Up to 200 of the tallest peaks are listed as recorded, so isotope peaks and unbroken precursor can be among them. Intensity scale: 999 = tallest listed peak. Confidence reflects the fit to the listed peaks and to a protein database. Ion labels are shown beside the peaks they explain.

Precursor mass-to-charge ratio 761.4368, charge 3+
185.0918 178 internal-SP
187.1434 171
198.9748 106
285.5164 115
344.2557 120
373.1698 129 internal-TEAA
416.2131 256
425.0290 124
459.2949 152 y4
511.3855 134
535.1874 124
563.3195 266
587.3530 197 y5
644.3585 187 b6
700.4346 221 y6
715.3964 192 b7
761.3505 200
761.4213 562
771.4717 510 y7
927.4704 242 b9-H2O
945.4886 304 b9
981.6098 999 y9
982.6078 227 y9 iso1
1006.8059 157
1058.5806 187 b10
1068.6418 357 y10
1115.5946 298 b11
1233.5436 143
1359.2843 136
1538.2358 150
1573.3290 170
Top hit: KTLTEAAETIGVSPLALQQALK
Confidence: almost certain
Chemical formula: C101H176N26O33
Calculated mass: 2281.2893 Da
Backbone bonds with an ion: 11 of 21
Species: Chlorobaculum tepidum
Measured neutral mass: 2281.289 Da

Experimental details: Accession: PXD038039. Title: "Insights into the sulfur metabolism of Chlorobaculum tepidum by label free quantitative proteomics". Sample: Chlorobaculum tepidum TLS. For digestion, trypsin was used. Dissociation method: HCD.